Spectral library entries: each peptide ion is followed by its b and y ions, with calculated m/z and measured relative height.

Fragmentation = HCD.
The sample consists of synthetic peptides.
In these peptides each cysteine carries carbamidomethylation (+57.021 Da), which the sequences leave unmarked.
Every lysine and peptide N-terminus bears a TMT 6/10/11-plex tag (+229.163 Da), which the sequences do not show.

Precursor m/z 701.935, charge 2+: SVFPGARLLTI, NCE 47
132.102; 40 <y1> / 233.150; 120 <y2> / 317.202; 839 <b1> /
416.271; 749 <b2> / 472.779; 180 <b7(2+)> / 494.303; 20 <y9(2+)> /
563.339; 999 <b3> / 585.863; 20 <b9(2+)> / 615.419; 20 <y5> /
636.387; 10 <b10(2+)> / 660.392; 20 <b4> / 686.456; 20 <y6> /
717.413; 270 <b5> / 743.477; 30 <y7> / 788.450; 120 <b6> /
840.530; 170 <y8> / 987.599; 70 <y9> / 1086.667; 40 <y10>

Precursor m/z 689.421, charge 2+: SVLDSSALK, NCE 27
317.202; 210 <b1> / 376.276; 400 <y1> / 416.271; 320 <b2> /
489.360; 140 <y2> / 529.355; 230 <b3> / 560.397; 120 <y3> /
644.382; 999 <b4> / 647.429; 110 <y4> / 731.414; 90 <b5> /
734.461; 949 <y5> / 818.446; 50 <b6> / 849.488; 200 <y6> /
889.483; 80 <b7> / 962.572; 170 <y7> / 1002.567; 110 <b8> /
1061.640; 80 <y8>

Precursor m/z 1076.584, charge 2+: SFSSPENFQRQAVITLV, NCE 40
231.170; 380 <y2> / 317.202; 999 <b1> / 464.271; 659 <b2> /
551.303; 719 <b3> / 638.335; 929 <b4> / 705.354; 420 <b10(2+)> /
769.383; 280 <b11(2+)> / 804.902; 699 <b12(2+)> / 854.436; 769 <b13(2+)> /
864.430; 430 <b6> / 910.978; 250 <b14(2+)> / 961.502; 240 <b15(2+)> /
978.473; 539 <b7> / 1125.541; 360 <b8> / 1174.694; 130 <y10> /
1253.600; 250 <b9> / 1288.737; 220 <y11> / 1514.833; 300 <y13>

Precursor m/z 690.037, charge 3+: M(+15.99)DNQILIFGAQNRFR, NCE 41
175.119; 999 <y1> / 322.187; 200 <y2> / 360.699; 40 <y5(2+)> /
377.206; 90 <b1> / 396.217; 30 <y6(2+)> / 424.728; 100 <y7(2+)> /
478.288; 50 <y3> / 492.233; 80 <b2> / 498.262; 130 <y8(2+)> /
554.804; 110 <y9(2+)> / 592.331; 30 <y4> / 606.275; 120 <b3> /
611.346; 90 <y10(2+)> / 667.888; 90 <y11(2+)> / 731.917; 30 <y12(2+)> /
734.334; 430 <b4> / 788.939; 250 <y13(2+)> / 791.427; 40 <y6> /
846.452; 110 <y14(2+)> / 847.418; 210 <b5> / 848.449; 230 <y7> /
960.502; 70 <b6> / 995.517; 200 <y8> / 1108.601; 100 <y9> /
1221.685; 90 <y10>

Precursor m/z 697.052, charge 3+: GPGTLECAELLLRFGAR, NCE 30
175.119; 669 <y1> / 246.156; 30 <y2> / 287.192; 330 <b1> /
303.178; 120 <y3> / 303.677; 40 <y5(2+)> / 360.219; 30 <y6(2+)> /
416.761; 40 <y7(2+)> / 441.266; 40 <b3> / 450.246; 270 <y4> /
473.303; 919 <y8(2+)> / 542.314; 280 <b4> / 606.347; 30 <y5> /
653.358; 619 <y11(2+)> / 655.398; 360 <b5> / 717.880; 70 <y12(2+)> /
719.431; 60 <y6> / 774.422; 90 <y13(2+)> / 784.440; 639 <b6> /
820.456; 350 <b13(2+)> / 824.946; 50 <y14(2+)> / 832.515; 40 <y7> /
893.990; 90 <b14(2+)> / 901.983; 719 <y16(2+)> / 922.501; 170 <b15(2+)> /
958.019; 999 <b16(2+)> / 1015.508; 170 <b8> / 1144.551; 689 <b9>